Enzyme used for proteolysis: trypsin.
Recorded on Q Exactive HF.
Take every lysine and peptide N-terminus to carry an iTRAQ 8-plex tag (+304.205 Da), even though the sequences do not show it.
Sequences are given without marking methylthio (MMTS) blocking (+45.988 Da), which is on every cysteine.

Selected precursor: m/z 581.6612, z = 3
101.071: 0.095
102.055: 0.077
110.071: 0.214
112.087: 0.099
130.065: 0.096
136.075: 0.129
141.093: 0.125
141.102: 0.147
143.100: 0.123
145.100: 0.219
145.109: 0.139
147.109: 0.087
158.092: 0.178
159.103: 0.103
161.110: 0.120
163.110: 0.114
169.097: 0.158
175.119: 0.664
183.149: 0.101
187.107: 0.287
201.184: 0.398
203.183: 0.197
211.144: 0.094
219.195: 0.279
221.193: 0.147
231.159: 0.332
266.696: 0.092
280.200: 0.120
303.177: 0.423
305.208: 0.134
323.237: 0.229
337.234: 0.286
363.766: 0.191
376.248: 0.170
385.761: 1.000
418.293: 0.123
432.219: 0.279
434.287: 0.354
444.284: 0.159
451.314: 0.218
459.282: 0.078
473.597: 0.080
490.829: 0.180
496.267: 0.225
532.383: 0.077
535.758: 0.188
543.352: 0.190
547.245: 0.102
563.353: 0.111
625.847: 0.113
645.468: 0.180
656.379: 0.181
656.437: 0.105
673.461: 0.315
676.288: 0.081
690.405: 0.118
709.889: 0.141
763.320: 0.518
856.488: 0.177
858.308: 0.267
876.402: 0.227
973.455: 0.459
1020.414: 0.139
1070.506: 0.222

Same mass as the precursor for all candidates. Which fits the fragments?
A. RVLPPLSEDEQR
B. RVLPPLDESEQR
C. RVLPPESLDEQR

Answer: A
Tally of matched b and y ions: 17 for A, 15 for B and 14 for C.

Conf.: 99%
Fragment assignments: 175.119 [y1], 303.177 [y2], 432.219 [y3], 547.245 [y4], 676.288 [y5], 763.320 [y6], 876.402 [y7], 973.455 [y8], 1070.506 [y9], 535.758 [y9^2], 231.159 [b1^2], 673.461 [b3], 337.234 [b3^2], 385.761 [b4^2], 434.287 [b5^2], 490.829 [b6^2], 656.379 [b9^2], 158.092 [y1-17], 543.352 [b2-17], 656.437 [b3-17], 532.383 [a2], 645.468 [a3], 183.149 [internal LP-28], 211.144 [internal LP], 101.071 [imm(Q)], 102.055 [imm(E)], 112.087 [imm(R-17)]